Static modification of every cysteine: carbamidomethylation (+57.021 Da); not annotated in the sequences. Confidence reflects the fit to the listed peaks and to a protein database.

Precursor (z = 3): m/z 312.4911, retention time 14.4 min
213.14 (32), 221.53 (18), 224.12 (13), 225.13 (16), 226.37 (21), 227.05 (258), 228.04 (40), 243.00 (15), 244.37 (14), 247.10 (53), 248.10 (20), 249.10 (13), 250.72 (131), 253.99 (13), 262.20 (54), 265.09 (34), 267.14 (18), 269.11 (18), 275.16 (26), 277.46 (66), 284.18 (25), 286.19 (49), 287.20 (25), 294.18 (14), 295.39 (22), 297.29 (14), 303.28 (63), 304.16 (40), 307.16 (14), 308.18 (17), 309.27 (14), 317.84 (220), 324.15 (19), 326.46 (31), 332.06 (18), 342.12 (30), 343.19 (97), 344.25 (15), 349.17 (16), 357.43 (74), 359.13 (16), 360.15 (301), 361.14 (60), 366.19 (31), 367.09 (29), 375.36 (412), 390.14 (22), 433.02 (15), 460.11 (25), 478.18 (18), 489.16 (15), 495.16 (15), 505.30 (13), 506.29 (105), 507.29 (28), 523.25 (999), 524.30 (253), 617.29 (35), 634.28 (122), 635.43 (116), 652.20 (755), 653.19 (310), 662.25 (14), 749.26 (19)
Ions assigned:
303.28  y2 +KR
360.15  y3 +G
523.25  y4 +Y
262.20  y4^2
652.20  y5 +E
375.36  y6^2 +P
250.72  y6^3
284.18  b3 +ADP
343.19  y3-17
506.29  y4-17
634.28  y5-18
361.14  y3+i
507.29  y4-17+i
524.30  y4+i
653.19  y5+i
Peptide call: ADPEYGKR, 99%
Modifications: none
Theoretical neutral mass: 934.4508 Da
Precursor mass error: +0.7 ppm
Matched intensity: 69%
Bond coverage: 5 of 7
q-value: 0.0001
From protein: Vegetative catalase (katA, P26901)
Species: Bacillus subtilis
Residues the ladder does not order: A1-D2, K7-R8

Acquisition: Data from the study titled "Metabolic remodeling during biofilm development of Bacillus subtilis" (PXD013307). Derived from Bacillus subtilis subsp. subtilis NCIB 3610 = ATCC 6051 = DSM 10. Sample conditions: strain: NCIB 3610; material: pellicle biofilm cells; time: 32 h. The proteins were cleaved with trypsin. Fragmentation: HCD. Fragment masses are of low resolution, good to about 0.5 m/z.